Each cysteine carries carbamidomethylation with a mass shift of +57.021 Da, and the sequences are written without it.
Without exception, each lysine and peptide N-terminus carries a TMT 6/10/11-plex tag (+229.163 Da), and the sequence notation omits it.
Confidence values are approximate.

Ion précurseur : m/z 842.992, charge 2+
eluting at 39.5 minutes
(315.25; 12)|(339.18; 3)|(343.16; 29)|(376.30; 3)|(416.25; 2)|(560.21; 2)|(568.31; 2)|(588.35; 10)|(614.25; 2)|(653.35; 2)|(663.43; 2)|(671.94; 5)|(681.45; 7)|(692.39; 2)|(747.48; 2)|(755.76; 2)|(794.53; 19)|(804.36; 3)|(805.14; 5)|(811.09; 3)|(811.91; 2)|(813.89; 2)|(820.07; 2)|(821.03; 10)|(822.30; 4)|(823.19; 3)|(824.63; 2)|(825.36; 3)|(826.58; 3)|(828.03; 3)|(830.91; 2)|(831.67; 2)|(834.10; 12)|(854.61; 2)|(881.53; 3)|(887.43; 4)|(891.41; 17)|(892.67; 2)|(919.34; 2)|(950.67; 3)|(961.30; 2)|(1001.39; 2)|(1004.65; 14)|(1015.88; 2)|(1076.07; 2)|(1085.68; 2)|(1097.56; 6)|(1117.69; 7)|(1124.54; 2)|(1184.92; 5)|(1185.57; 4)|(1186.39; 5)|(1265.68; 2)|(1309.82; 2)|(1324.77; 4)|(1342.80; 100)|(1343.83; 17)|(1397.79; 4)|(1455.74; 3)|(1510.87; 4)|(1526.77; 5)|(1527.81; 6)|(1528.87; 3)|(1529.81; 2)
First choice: LPQLLSSESVNLR
Certainty: near certain, 99%
Mods: only the fixed ones; Chemical formula: C71[13C]4H130N19[15N]O23; Calculated mass: 1683.9722 Da; Share of listed intensity explained: 71%; Bond coverage: 8 of 12; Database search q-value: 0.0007; From protein: Interferon-related developmental regulator 2 (IFRD2, Q12894); Protein positions: 265-277; Organism: Homo sapiens
Fragment matches:
- y5, 588.35
- y7, 804.36
- y8, 891.41
- y9, 1004.65
- y10, 1117.69
- y12, 1342.80
- y12++, 671.94
- b1, 343.16
- b3, 568.31
- b4, 681.45
- b5, 794.53
- b6, 881.53
- b8, 1097.56
- b11, 1397.79
- b12, 1510.87
- y12-H2O, 1324.77
- b4-H2O, 663.43
- b7-H2O, 950.67
- b10-H2O, 1265.68
- a1, 315.25
- a4, 653.35
- p-H2O++, 834.10
- y12 13C, 1343.83

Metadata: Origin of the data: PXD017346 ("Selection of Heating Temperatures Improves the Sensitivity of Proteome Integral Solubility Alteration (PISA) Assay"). Origin (species): Homo sapiens. The sample: material: cell line lysate. The proteins underwent trypsin digestion. Spectra were recorded on Orbitrap Fusion using CID fragmentation. Fragment m/z values are accurate only to about 0.5.